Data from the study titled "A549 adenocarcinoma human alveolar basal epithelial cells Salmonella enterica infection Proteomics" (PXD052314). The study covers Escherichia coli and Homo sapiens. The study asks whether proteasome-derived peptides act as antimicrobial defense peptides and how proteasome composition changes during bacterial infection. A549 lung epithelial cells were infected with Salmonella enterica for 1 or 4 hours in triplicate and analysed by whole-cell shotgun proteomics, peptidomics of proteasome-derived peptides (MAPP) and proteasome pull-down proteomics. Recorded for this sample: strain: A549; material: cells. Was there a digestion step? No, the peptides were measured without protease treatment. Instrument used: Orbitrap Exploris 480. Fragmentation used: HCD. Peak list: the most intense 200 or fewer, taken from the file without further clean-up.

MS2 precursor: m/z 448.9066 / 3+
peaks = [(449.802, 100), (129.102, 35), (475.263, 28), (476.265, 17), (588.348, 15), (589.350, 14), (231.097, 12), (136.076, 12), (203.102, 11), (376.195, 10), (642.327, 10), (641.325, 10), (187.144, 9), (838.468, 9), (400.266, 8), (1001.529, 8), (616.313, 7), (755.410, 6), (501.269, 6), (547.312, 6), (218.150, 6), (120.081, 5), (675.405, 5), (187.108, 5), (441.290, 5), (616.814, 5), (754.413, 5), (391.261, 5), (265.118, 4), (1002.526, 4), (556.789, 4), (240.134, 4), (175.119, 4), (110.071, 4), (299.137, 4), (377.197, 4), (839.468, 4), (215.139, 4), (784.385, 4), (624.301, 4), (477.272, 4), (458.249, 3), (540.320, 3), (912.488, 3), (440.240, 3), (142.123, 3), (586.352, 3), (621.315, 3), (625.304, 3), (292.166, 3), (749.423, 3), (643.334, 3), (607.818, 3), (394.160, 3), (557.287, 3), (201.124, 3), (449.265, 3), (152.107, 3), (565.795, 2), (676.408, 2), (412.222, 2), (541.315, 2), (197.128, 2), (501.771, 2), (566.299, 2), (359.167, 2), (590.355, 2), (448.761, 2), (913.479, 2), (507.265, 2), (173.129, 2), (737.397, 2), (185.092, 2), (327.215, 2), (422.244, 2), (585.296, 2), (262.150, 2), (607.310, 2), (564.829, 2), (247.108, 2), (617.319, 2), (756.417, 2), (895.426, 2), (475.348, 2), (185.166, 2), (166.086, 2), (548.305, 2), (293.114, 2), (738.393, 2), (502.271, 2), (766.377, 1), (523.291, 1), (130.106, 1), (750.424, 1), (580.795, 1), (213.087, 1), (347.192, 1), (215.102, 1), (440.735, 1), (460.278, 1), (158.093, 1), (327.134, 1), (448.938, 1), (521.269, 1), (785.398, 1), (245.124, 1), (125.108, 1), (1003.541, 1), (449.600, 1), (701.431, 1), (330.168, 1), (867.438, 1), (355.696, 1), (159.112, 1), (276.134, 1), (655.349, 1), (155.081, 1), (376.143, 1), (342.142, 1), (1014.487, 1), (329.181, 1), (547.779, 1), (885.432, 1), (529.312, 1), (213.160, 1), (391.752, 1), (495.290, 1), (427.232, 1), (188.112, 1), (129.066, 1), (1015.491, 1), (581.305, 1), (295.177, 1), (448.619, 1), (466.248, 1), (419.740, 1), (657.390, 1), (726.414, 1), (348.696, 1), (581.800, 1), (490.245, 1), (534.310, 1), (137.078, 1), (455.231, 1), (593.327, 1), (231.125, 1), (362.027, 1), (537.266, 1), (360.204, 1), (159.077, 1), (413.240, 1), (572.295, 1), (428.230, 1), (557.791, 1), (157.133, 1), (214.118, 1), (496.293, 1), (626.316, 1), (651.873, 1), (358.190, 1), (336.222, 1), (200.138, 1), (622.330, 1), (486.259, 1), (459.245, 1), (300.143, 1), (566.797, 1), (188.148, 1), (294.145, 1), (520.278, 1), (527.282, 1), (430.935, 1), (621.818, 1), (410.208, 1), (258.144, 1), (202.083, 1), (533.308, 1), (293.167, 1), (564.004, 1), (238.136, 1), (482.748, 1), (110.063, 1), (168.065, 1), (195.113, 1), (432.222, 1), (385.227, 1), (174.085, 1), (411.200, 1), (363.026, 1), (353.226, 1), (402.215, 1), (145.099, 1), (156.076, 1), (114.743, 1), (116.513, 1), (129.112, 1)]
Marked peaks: 218.15 [y2 +KA] | 347.19 [y3 +E] | 460.28 [y4 +L] | 547.31 [y5 +S] | 675.41 [y6 +K] | 838.47 [y7 +Y] | 419.74 [y7++] | 1001.53 [y8 +Y] | 501.27 [y8++] | 565.80 [y9++ +E] | 616.31 [y10++ +T] | 215.14 [b2 +LT] | 885.43 [b7] | 200.14 [y2-H2O] | 201.12 [y2-NH3] | 329.18 [y3-H2O] | 330.17 [y3-NH3] | 657.39 [y6-H2O] | 556.79 [y9-H2O++] | 607.31 [y10-H2O++] | 197.13 [b2-H2O] | 187.14 [a2] | 394.16 [internal-TEY] | 455.23 [internal-YYK] | 136.08 [immonium Y] | 137.08 [immonium Y 13C] | 188.15 [a2 13C] | 501.77 [y8++ 13C] | 502.27 [y8++ 13C2] | 557.29 [y9-H2O++ 13C] | 557.79 [y9-H2O++ 13C2] | 566.30 [y9++ 13C] | 566.80 [y9++ 13C2] | 616.81 [y10++ 13C] | 617.32 [y10++ 13C2] | 676.41 [y6 13C] | 839.47 [y7 13C] | 1002.53 [y8 13C]
Likeliest peptide: LTEYYKSLEKA
Confidence: secure, 99%
Elemental formula: C62H97N13O20 | Monoisotopic mass: 1343.6973 Da | Intensity explained: 20% | Bond coverage: 9 of 10 | Precursor neutral mass: 1343.698 Da | Residues the ladder does not order: K10-A11
Apparently also in the isolation window: DVKPSNILVNSR (3+), giving 175.12 [y1] | 215.10 [b2] | 262.15 [y2] | 376.20 [y3] | 475.26 [y4] | 527.28 [b5] | 588.35 [y5] | 641.33 [b6] | 701.43 [y6] | 754.41 [b7]